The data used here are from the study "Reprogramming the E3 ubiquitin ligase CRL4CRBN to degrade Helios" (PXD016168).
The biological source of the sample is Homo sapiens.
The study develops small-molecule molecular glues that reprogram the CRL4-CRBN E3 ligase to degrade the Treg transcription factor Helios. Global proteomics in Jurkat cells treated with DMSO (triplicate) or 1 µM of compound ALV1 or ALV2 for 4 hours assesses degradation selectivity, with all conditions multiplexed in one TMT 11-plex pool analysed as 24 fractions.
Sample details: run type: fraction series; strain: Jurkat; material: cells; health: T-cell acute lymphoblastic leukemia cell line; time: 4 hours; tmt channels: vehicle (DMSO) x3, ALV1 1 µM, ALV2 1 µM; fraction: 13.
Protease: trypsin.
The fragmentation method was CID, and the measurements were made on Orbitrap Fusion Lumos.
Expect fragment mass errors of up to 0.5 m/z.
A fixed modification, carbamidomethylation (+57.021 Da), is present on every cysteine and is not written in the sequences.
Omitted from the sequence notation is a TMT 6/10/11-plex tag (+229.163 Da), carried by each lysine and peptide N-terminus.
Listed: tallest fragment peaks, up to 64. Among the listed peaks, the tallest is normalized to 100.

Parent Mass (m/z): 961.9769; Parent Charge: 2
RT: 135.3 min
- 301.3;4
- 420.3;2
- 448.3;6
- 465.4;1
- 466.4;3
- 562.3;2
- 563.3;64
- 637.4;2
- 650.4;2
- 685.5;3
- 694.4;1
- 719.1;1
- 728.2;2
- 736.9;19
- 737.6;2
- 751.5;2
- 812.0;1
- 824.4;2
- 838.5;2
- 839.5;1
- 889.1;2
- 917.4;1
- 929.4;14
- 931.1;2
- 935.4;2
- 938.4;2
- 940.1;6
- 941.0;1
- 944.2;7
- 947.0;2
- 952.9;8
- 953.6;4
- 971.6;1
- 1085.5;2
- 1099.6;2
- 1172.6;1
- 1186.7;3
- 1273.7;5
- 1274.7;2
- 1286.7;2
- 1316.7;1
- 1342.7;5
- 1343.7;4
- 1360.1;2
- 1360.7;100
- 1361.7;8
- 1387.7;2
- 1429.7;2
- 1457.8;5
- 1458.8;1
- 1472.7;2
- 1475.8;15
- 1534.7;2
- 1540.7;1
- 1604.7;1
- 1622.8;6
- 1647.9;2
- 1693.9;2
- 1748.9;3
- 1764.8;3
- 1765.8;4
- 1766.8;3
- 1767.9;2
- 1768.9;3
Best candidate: AFN(+0.98)SSSFNSNTFLTR
Probability correct: 98%
PTMs: deamidation on N3; Molecular formula: C82[13C]4H128N21[15N]O28; Mass error: +1.0 ppm; Cleavages seen: 13 of 14; Species: Homo sapiens; Observed mass: 1921.939 Da; Order taken from the database: F12-L13
Peak assignments:
- 301.3;4 (b1)
- 420.3;2 (a2)
- 448.3;6 (b2)
- 465.4;1 (none)
- 466.4;3 (none)
- 562.3;2 (none)
- 563.3;64 (b3)
- 637.4;2 (y5)
- 650.4;2 (b4)
- 685.5;3 (none)
- 694.4;1 (none)
- 719.1;1 (none)
- 728.2;2 (none)
- 736.9;19 (none)
- 737.6;2 (none)
- 751.5;2 (y6)
- 812.0;1 (none)
- 824.4;2 (none)
- 838.5;2 (none)
- 839.5;1 (none)
- 889.1;2 (none)
- 917.4;1 (none)
- 929.4;14 (none)
- 931.1;2 (none)
- 935.4;2 (none)
- 938.4;2 (none)
- 940.1;6 (none)
- 941.0;1 (none)
- 944.2;7 (none)
- 947.0;2 (none)
- 952.9;8 (parent-H2O^2)
- 953.6;4 (none)
- 971.6;1 (b7)
- 1085.5;2 (b8)
- 1099.6;2 (y9)
- 1172.6;1 (b9)
- 1186.7;3 (y10)
- 1273.7;5 (y11)
- 1274.7;2 (y11 iso1)
- 1286.7;2 (b10)
- 1316.7;1 (none)
- 1342.7;5 (y12-H2O)
- 1343.7;4 (none)
- 1360.1;2 (none)
- 1360.7;100 (y12)
- 1361.7;8 (y12 iso1)
- 1387.7;2 (b11)
- 1429.7;2 (none)
- 1457.8;5 (y13-H2O)
- 1458.8;1 (none)
- 1472.7;2 (none)
- 1475.8;15 (y13)
- 1534.7;2 (none)
- 1540.7;1 (none)
- 1604.7;1 (none)
- 1622.8;6 (y14)
- 1647.9;2 (b13)
- 1693.9;2 (none)
- 1748.9;3 (b14)
- 1764.8;3 (none)
- 1765.8;4 (none)
- 1766.8;3 (none)
- 1767.9;2 (none)
- 1768.9;3 (none)